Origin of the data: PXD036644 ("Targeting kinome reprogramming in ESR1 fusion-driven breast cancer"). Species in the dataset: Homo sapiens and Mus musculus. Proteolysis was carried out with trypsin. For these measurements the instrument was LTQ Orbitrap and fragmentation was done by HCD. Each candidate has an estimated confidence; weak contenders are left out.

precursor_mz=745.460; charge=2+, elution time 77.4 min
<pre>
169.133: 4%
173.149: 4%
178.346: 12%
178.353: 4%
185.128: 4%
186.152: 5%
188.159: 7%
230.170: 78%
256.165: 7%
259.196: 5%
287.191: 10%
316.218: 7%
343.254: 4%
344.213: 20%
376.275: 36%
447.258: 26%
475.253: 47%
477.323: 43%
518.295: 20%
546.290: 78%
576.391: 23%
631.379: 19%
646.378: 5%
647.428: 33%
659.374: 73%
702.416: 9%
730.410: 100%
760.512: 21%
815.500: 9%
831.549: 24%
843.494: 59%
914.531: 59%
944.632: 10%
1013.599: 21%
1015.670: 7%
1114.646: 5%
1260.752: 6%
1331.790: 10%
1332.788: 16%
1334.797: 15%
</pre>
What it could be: {"[+229.1629]-GGMALALAVTK[+229.1629]": "almost certain"}
Modified residues: a TMT 6/10/11-plex tag on the N-terminus and a TMT 6/10/11-plex tag on K11
Calculated monoisotopic mass: 1488.9104 Da
Matched intensity: 90%
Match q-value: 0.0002
Observed mass: 1488.905 Da
Residues the ladder does not order: none
Fragment matches: 185.128 -> internal AL, 230.170 -> intact tag, 256.165 -> internal ALA, 259.196 -> a1, 287.191 -> b1, 316.218 -> a2, 344.213 -> b2, 376.275 -> y1, 447.258 -> a3, 475.253 -> b3, 477.323 -> y2, 518.295 -> a4, 546.290 -> b4, 576.391 -> y3, 631.379 -> a5, 647.428 -> y4, 659.374 -> b5, 702.416 -> a6, 730.410 -> b6, 760.512 -> y5, 815.500 -> a7, 831.549 -> y6, 843.494 -> b7, 914.531 -> b8, 944.632 -> y7, 1013.599 -> b9, 1015.670 -> y8, 1114.646 -> b10